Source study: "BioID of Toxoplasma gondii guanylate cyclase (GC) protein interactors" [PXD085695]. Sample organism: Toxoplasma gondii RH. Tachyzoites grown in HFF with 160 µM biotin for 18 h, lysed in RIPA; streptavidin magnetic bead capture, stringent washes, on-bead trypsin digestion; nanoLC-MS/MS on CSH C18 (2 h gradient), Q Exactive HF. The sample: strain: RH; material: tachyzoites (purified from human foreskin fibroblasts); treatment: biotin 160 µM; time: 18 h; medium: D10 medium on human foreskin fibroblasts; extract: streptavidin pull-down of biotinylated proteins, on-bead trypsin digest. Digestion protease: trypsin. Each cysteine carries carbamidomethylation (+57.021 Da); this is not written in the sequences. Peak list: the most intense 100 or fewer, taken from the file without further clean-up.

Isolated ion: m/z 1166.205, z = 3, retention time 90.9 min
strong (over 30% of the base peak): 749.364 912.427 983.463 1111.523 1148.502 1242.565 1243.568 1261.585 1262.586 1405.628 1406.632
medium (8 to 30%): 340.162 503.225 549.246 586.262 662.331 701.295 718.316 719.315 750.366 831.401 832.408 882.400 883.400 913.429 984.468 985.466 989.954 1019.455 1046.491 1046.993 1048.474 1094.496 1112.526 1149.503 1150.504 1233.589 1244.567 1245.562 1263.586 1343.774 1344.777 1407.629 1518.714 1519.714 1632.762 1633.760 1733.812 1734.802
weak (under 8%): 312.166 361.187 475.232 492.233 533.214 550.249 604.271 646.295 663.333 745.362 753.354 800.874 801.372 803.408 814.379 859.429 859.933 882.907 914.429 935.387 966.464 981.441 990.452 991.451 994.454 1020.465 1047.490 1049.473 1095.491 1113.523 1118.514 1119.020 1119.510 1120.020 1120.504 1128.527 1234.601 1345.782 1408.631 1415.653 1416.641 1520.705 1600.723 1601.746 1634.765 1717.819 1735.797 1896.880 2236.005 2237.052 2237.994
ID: NVSSEVHEHEIPGGQYTNLYMQAYSLGMADR, 0.99
PTMs: none; Calculated monoisotopic mass: 3495.5824 Da; Explained intensity: 82%; Protein: pyruvate carboxylase (BN1205_032410, V4YQK1); Residues: 1070-1100; Observed mass: 3495.593 Da
Fragment assignments: internal PGGQ = 340.162, y3 = 361.187, internal PGGQY = 503.225, internal HEHE = 533.214, y5 = 549.246, y5 isotope = 550.249, internal PGGQYT = 604.271, y6 = 662.331, y6 isotope = 663.333, y7 = 749.364, y7 isotope = 750.366, b7 = 753.354, b15 2+ = 800.874, b15 2+ isotope = 801.372, b8 = 882.400, b8 isotope = 883.400, y8 = 912.427, y8 isotope = 913.429, y8 2nd isotope = 914.429, b18-NH3 2+ = 981.441, y9 = 983.463, y9 isotope = 984.468, y9 2nd isotope = 985.466, b18 2+ = 989.954, b18 2+ isotope = 990.452, b9 = 1019.455, b9 isotope = 1020.465, b19 2+ = 1046.491, b19 2+ isotope = 1046.993, b19 2+ 2nd isotope = 1047.490, y10-NH3 = 1094.496, y10-NH3 isotope = 1095.491, y10 = 1111.523, y10 isotope = 1112.526, y10 2nd isotope = 1113.523, y20 2+ = 1118.514, y20 2+ isotope = 1119.020, a10 = 1120.504, b10 = 1148.502, b10 isotope = 1149.503, b10 2nd isotope = 1150.504, a11 = 1233.589, a11 isotope = 1234.601, y11 = 1242.565, y11 isotope = 1243.568, y11 2nd isotope = 1244.567, y11 3rd isotope = 1245.562, b11 = 1261.585, b11 isotope = 1262.586, b11 2nd isotope = 1263.586, y12 = 1405.628, y12 isotope = 1406.632, y12 2nd isotope = 1407.629, y12 3rd isotope = 1408.631, b13 = 1415.653, y13 = 1518.714, y13 isotope = 1519.714, y13 2nd isotope = 1520.705, y14 = 1632.762, y14 isotope = 1633.760, y14 2nd isotope = 1634.765, y15 = 1733.812, y15 isotope = 1734.802, y15 2nd isotope = 1735.797, y16 = 1896.880, y20 = 2236.005, b20-H2O = 2237.052, b20-NH3 = 2237.994